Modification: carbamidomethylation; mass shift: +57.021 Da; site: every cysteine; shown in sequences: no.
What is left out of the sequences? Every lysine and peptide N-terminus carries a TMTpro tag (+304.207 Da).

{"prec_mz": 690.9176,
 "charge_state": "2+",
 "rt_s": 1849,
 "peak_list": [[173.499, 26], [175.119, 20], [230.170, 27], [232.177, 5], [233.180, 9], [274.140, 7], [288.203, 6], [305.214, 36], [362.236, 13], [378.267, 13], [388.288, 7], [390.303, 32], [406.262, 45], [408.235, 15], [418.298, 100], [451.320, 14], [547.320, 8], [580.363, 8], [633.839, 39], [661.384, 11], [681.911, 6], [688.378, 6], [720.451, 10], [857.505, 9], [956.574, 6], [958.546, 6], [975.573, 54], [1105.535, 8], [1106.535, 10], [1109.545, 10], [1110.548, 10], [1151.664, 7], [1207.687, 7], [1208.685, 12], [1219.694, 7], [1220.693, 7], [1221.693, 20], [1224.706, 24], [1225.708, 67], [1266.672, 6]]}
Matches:
1) TPASPVVHIR (secure)
Formula: C56[13C]7H106N16[15N]2O16
Calculated monoisotopic mass: 1379.8210 Da
Precursor error: -0.2 ppm
Bond coverage: 6 of 9
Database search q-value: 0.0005
From protein: Heterogeneous nuclear ribonucleoprotein L (Hnrnpl, F1LQ48)
Position in protein: 95-104
Observed mass: 1379.821 Da
Peak labels:
y1	175.119
y2	288.203
cleaved tag	305.214
a1	378.267
b1	406.262
y3-NH3	408.235
b8²⁺	547.320
b4	661.384
prec-H2O²⁺	681.911
y6	720.451
b6	857.505
b7	956.574
y9-NH3	958.546
y9	975.573

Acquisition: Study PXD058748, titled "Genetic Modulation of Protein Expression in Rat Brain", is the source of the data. Species of origin: Rattus norvegicus. Sample conditions: material: whole brain. The sample was digested using trypsin. Instrument used: Orbitrap Fusion. Fragmentation used: HCD.